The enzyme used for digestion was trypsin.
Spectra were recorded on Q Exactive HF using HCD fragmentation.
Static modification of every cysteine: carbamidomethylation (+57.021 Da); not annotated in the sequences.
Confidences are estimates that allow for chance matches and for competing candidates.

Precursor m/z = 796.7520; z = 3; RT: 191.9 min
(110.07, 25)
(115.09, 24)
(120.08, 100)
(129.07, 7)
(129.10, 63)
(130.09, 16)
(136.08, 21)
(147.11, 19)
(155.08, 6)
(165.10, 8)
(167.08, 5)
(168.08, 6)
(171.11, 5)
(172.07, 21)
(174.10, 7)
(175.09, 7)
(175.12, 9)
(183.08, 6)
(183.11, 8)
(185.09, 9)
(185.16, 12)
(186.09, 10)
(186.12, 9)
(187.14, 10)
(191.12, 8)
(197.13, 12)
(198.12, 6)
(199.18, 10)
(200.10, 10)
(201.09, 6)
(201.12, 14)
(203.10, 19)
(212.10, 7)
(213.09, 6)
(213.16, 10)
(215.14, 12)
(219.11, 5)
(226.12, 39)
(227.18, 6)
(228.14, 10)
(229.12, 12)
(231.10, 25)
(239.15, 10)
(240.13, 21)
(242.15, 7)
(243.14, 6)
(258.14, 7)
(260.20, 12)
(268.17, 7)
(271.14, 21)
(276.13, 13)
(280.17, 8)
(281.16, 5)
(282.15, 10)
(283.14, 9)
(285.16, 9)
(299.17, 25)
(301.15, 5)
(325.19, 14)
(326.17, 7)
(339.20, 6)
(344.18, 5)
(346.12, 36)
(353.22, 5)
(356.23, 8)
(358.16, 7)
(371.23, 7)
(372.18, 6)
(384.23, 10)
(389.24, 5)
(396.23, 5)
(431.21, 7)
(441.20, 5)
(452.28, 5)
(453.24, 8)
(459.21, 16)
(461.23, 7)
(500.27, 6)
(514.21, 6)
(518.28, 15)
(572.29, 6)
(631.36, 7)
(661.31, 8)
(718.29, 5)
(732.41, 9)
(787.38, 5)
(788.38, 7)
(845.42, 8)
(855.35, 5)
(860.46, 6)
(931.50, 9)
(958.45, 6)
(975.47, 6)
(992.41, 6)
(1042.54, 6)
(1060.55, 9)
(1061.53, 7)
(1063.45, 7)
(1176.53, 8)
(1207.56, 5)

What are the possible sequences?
{"TEDLIQSVLTEVEAQTIEELK": "99%"}

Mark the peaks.
ion	m/z
y1-H2O	129.10
y1-NH3	130.09
y1	147.11
a2	203.10
b2-H2O	213.09
b2	231.10
y2	260.20
int LTE	344.18
b3	346.12
int EDL	358.16
y3-H2O	371.23
int IEE	372.18
y3	389.24
a4	431.21
b4-H2O	441.20
b4	459.21
y4-H2O	500.27
y4	518.28
b5	572.29
y5	631.36
y6	732.41
b7	787.38
y7	860.46
y8	931.50
y9-H2O	1042.54
y9	1060.55

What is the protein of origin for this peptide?
1-phosphatidylinositol 4,5-bisphosphate phosphodiesterase (PLCB1, A0ABI7X739), residues 894 to 914.

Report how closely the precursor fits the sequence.
The expected m/z is 796.7512, making the error +0.9 ppm.